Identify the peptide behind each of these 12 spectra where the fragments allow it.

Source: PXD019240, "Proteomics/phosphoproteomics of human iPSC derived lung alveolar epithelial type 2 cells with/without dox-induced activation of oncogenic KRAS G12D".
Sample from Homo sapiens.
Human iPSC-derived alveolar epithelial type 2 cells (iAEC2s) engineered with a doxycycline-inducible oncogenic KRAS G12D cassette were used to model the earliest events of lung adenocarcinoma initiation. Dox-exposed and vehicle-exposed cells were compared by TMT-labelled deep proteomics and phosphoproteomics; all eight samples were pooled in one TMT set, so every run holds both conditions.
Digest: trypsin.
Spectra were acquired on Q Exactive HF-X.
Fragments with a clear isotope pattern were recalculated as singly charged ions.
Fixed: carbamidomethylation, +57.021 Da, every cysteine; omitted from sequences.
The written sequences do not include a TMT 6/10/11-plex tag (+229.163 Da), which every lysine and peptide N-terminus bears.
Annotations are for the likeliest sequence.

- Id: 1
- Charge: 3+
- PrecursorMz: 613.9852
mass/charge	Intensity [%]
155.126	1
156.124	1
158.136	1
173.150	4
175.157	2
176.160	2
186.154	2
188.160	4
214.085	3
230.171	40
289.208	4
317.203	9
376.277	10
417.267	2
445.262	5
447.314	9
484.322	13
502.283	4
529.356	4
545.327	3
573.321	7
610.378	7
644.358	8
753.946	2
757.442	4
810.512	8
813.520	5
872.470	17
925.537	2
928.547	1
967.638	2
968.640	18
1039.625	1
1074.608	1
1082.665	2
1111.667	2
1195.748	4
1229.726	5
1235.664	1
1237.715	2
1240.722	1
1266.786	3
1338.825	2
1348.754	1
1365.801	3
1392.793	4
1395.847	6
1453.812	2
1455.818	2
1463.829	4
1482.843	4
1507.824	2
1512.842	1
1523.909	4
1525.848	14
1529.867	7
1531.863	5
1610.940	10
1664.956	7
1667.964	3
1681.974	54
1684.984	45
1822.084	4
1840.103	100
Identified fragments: 230.171 = whole tag, 529.356 = b3+
Proposed peptides: {"VLSPQDQDVQDNPR": 0.60, "something else": 0.40}

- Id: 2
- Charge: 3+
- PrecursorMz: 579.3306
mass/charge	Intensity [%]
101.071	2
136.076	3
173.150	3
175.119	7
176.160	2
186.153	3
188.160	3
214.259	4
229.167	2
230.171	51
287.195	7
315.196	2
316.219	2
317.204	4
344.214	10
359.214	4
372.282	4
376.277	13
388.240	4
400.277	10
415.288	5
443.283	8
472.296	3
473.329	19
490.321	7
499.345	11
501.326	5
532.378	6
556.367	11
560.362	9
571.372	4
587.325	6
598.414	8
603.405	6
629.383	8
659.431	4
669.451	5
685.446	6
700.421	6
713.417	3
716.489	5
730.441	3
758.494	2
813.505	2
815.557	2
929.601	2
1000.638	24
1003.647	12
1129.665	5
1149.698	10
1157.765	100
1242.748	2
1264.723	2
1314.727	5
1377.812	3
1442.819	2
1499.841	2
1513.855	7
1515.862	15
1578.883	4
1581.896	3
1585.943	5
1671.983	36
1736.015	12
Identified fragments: 230.171 = whole tag, 473.329 = a3+, 376.277 = y1+, 629.383 = b4+, 700.421 = b5+, 532.378 = y2+, 501.326 = b3+, 388.240 = b2+, 317.204 = b1+, 730.441 = y4-CH4SO+, 813.505 = b6+, 101.071 = immonium Q
Proposed peptides: {"SALQALEM(ox)DRK": 0.90}
Modifications: oxidation on M8; Monoisotopic mass: 1734.9704 Da; Precursor error: -0.2 ppm; Organism: Homo sapiens; Stretches of unproven order: E7-D9

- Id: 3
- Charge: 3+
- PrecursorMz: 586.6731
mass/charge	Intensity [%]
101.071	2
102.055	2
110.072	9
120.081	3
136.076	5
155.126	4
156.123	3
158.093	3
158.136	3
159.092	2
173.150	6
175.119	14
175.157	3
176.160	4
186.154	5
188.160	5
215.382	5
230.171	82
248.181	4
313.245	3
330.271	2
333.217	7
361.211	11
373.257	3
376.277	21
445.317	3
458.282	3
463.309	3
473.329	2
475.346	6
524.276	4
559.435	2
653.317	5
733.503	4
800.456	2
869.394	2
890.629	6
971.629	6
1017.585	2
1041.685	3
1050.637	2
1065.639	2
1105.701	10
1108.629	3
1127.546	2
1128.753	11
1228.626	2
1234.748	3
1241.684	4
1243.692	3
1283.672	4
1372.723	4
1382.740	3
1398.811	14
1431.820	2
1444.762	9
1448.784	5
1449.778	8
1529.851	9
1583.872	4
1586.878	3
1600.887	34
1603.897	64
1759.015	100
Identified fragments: 230.171 = whole tag, 376.277 = y1+, 361.211 = b1+, 1105.701 = y6+, 333.217 = a1+, 475.346 = y2+, 136.076 = immonium Y, 653.317 = b3+, 1283.672 = b7+, 524.276 = b2+, 1234.748 = y7+, 445.317 = y4++, 1382.740 = b8+, 869.394 = b5+, 102.055 = immonium E
Proposed peptides: {"MYESEGKVK": 0.90}
Modifications: only the fixed ones; Monoisotopic mass: 1757.0002 Da; Precursor error: -1.5 ppm; Organism: Homo sapiens; Stretches of unproven order: S4-E5, G6-K7

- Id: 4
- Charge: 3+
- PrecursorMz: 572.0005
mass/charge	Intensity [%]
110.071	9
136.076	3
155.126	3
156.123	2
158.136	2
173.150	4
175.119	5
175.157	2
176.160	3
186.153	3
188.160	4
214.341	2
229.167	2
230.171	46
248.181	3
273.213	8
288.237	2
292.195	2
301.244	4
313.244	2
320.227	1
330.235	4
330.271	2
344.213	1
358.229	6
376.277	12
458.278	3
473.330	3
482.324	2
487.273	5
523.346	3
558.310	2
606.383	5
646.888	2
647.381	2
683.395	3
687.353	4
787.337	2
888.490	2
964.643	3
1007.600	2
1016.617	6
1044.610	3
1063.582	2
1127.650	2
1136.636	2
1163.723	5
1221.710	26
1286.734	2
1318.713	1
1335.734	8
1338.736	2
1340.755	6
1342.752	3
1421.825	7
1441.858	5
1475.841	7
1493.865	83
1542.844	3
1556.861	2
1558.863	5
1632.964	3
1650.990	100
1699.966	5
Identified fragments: 230.171 = whole tag, 376.277 = y1+, 358.229 = b1+, 1016.617 = a5+, 487.273 = b2+, 1163.723 = y6-CH4SO+, 606.383 = y3-CH4SO+, 687.353 = b4+, 330.235 = a1+, 1044.610 = b5+, 523.346 = y2+, 558.310 = b3+, 1127.650 = b6-CH4SO+
Proposed peptides: {"QEAEKM(ox)FK": 0.90}
Modifications: oxidation on M6; Monoisotopic mass: 1712.9740 Da; Precursor error: +3.3 ppm; Organism: Homo sapiens; Stretches of unproven order: none

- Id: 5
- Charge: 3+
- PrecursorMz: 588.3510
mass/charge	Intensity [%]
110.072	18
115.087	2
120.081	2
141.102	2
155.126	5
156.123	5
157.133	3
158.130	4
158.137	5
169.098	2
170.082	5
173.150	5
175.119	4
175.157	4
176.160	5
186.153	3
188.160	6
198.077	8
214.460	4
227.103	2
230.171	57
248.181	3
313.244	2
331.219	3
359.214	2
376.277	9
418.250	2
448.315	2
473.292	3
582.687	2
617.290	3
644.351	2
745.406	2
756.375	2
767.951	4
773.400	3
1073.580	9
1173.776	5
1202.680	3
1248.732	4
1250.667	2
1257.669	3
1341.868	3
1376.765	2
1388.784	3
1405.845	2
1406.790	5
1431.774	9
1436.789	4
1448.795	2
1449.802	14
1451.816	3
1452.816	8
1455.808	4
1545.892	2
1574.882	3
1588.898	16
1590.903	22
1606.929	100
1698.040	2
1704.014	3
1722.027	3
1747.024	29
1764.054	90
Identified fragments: 230.171 = whole tag, 376.277 = y1+, 1248.732 = y6+, 331.219 = a1+, 773.400 = b4+, 644.351 = b3+, 359.214 = b1+, 745.406 = a4+, 756.375 = b4-NH3+
Proposed peptides: {"EREEWAKK": 0.90}
Modifications: only the fixed ones; Monoisotopic mass: 1762.0346 Da; Precursor error: -1.9 ppm; Organism: Homo sapiens; Stretches of unproven order: W5-K7

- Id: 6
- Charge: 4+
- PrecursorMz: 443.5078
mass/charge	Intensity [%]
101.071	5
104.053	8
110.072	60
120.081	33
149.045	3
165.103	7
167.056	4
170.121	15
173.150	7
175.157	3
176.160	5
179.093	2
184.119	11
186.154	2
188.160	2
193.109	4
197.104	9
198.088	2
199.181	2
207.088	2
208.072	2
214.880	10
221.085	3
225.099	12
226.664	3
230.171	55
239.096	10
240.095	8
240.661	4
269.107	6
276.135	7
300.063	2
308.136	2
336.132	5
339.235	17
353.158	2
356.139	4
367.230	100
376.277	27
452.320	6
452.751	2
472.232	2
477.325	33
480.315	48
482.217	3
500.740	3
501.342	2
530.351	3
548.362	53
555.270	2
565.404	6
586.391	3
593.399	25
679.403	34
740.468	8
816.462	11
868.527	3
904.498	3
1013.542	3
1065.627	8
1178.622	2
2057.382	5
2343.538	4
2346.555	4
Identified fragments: 367.230 = b1+, 110.072 = immonium H, 230.171 = whole tag, 548.362 = y3+, 480.315 = b2+, 679.403 = y4+, 477.325 = y2+, 120.081 = immonium F, 376.277 = y1+, 593.399 = b3+, 339.235 = a1+, 225.099 = SH internal, 816.462 = y5+, 184.119 = b1++, 197.104 = SH-CO internal, 740.468 = b4+, 104.053 = immonium M, 276.135 = FQ internal, 565.404 = a3+, 269.107 = HM internal, 452.320 = a2+, 101.071 = immonium Q, 240.661 = b2++, 356.139 = SHM internal, 530.351 = y3-H2O+, 868.527 = b5+, 1013.542 = y7-H2O+, 1178.622 = y8+, 353.158 = QSH internal, 207.088 = SH-H2O internal
Proposed peptides: {"HLLFQSHMATK": 0.99}
Modifications: only the fixed ones; Monoisotopic mass: 1770.0016 Da; Precursor error: +0.3 ppm; Organism: Homo sapiens; Stretches of unproven order: none

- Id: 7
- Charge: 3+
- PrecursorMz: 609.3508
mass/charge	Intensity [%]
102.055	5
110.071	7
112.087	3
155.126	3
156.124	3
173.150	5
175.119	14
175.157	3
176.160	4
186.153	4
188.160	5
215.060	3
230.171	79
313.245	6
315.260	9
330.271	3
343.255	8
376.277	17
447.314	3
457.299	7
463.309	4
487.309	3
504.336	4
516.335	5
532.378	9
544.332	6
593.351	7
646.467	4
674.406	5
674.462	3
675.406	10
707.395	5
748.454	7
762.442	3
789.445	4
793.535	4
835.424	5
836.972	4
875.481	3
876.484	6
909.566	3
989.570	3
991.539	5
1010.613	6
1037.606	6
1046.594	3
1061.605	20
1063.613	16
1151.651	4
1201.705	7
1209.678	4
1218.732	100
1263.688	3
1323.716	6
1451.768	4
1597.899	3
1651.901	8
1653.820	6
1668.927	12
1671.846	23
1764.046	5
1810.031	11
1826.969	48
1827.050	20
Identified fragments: 230.171 = whole tag, 376.277 = y1+, 675.406 = y4+, 1037.606 = b5+, 102.055 = immonium E, 504.336 = y2+, 646.467 = a2+, 789.445 = y5+, 793.535 = a3+, 1151.651 = b6+, 487.309 = y2-NH3+, 674.462 = b2+
Proposed peptides: {"SKFSENGNQK": 0.90}
Modifications: only the fixed ones; Monoisotopic mass: 1825.0302 Da; Precursor error: +0.2 ppm; Organism: Homo sapiens; Stretches of unproven order: S1-K2, F3-E5, G7-N8

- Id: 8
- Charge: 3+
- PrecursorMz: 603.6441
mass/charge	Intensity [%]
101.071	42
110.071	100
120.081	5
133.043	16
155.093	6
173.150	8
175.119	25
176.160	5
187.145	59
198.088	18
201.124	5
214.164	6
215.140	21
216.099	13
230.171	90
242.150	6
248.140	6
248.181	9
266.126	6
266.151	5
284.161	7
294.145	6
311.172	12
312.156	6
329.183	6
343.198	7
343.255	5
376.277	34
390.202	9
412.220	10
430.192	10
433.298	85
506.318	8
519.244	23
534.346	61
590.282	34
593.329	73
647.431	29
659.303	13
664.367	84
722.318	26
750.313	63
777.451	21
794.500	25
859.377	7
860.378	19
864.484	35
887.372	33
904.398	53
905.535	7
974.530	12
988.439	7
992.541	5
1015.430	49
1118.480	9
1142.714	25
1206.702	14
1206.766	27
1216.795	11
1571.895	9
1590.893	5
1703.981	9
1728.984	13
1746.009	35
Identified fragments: 110.071 = immonium H, 230.171 = whole tag, 433.298 = y2+, 750.313 = b4+, 534.346 = y3+, 1015.430 = b6+, 101.071 = immonium Q, 376.277 = y1+, 590.282 = b3+, 887.372 = b5+, 647.431 = y4+, 722.318 = a4+, 794.500 = y5+, 519.244 = b2+, 133.043 = immonium C(cam), 390.202 = b1+, 859.377 = a5+, 905.535 = y6-NH3+, 120.081 = immonium F
Proposed peptides: {"CEACHQFITGK": 0.99}
Modifications: only the fixed ones; Monoisotopic mass: 1807.9115 Da; Precursor error: -0.6 ppm; Organism: Homo sapiens; Stretches of unproven order: none

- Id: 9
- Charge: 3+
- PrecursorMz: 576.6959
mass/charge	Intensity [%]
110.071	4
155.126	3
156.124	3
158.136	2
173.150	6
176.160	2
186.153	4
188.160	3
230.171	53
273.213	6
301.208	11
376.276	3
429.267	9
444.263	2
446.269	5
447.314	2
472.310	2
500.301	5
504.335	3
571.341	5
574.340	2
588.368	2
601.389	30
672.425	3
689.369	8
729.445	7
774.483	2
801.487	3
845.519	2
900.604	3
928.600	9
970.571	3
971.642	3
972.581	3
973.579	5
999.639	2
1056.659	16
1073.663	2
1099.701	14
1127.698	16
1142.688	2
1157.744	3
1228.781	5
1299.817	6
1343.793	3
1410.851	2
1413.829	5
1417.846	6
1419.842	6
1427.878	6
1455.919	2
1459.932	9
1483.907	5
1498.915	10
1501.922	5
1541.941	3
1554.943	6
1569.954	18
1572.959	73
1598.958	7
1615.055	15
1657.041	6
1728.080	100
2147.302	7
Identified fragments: 1728.080 = precursor+, 230.171 = whole tag, 601.389 = y4+, 1127.698 = b8+, 1056.659 = b7+, 1099.701 = a8+, 301.208 = b1+, 928.600 = b5+, 429.267 = b2+, 729.445 = y6+, 1299.817 = y10+, 273.213 = a1+, 1427.878 = y11+, 571.341 = b4+, 500.301 = b3+, 1228.781 = y9+, 971.642 = a6+, 1157.744 = y8+, 504.335 = y3+, 900.604 = a5+, 672.425 = y5+, 472.310 = a3+, 999.639 = b6+, 447.314 = y2+, 1410.851 = y11-NH3+
Proposed peptides: {"AQAAKAGAPGKA": 0.99}
Modifications: only the fixed ones; Monoisotopic mass: 1727.0662 Da; Precursor error: -0.2 ppm; Organism: Homo sapiens; Stretches of unproven order: K11-A12

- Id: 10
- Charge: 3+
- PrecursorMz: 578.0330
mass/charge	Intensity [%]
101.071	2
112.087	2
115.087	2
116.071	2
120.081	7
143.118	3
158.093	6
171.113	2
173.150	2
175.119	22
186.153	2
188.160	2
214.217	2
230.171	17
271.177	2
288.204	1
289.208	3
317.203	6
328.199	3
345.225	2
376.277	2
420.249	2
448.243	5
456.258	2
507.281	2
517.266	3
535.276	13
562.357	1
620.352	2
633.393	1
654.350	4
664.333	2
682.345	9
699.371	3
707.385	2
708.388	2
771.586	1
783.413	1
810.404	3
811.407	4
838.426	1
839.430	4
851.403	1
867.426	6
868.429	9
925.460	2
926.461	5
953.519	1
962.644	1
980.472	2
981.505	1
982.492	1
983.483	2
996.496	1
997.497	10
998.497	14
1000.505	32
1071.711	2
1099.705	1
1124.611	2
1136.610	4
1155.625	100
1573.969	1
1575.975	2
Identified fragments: 230.171 = whole tag, 317.203 = y3++, 376.277 = y1+, 1071.711 = a5+, 1099.705 = b5+, 633.393 = y3+, 771.586 = a3+, 562.357 = y2+, 962.644 = b4+
Proposed peptides: {"LKVYHAWK": 0.90}
Modifications: only the fixed ones; Monoisotopic mass: 1731.0804 Da; Precursor error: -1.9 ppm; Organism: Homo sapiens; Stretches of unproven order: L1-Y4

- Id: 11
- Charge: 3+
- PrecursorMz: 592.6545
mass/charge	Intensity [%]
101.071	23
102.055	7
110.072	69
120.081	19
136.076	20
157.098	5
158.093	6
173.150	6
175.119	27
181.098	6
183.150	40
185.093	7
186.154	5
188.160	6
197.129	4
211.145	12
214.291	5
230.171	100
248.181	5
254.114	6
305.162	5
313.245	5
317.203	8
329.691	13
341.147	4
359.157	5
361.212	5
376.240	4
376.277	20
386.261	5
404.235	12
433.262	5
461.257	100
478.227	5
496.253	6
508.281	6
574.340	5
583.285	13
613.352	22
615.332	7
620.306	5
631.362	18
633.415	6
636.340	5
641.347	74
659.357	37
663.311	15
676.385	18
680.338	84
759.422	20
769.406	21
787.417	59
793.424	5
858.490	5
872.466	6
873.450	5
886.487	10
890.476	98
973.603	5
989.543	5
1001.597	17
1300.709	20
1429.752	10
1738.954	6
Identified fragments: 461.257 = b3+, 230.171 = whole tag, 890.476 = y8+, 680.338 = y6+, 641.347 = b5-H2O+, 787.417 = b6+, 183.150 = PL-CO internal, 659.357 = b5+, 175.119 = y1+, 101.071 = immonium Q, 769.406 = b6-H2O+, 759.422 = a6+, 120.081 = immonium F, 631.362 = a5+, 663.311 = y6-NH3+, 583.285 = y5+, 404.235 = b2+, 211.145 = PL internal, 886.487 = b7+, 317.203 = b1+, 185.093 = PS internal, 158.093 = y1-NH3+, 496.253 = y4+, 872.466 = y8-H2O+, 873.450 = y8-NH3+, 793.424 = y7+, 433.262 = a3+, 305.162 = y2-NH3+, 989.543 = y9+, 157.098 = PS-CO internal, 359.157 = PSSS internal, 858.490 = a7+, 197.129 = VP internal, 376.240 = a2+
Proposed peptides: {"SSGPTQVPLPSSSFR": 0.99}
Modifications: only the fixed ones; Monoisotopic mass: 1774.9417 Da; Precursor error: +0.0 ppm; Organism: Homo sapiens; Stretches of unproven order: P4-T5, S12-F14

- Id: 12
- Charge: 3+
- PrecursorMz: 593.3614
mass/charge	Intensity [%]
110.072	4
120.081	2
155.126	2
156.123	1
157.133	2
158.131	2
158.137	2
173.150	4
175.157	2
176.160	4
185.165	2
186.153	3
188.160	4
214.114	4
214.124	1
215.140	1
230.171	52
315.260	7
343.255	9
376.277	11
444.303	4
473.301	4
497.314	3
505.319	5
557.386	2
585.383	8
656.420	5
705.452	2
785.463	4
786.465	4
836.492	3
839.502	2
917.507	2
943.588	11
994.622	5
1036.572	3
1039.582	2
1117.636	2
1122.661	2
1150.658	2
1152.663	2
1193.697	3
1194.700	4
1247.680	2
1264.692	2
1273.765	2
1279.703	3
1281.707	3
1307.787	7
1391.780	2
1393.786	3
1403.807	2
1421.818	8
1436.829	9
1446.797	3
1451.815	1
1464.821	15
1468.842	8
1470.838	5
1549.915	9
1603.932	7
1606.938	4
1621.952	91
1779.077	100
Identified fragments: 230.171 = whole tag, 376.277 = y1+, 343.255 = b1+, 585.383 = b3+, 315.260 = a1+, 505.319 = y2+, 656.420 = b4+, 785.463 = b5+, 444.303 = a2+, 497.314 = y4++, 1193.697 = y6+, 1122.661 = y5+, 1273.765 = b7+, 557.386 = a3+
Proposed peptides: {"LELAEMKEK": 0.90}
Modifications: only the fixed ones; Monoisotopic mass: 1777.0628 Da; Precursor error: -0.2 ppm; Organism: Homo sapiens; Stretches of unproven order: E2-L3, M6-K7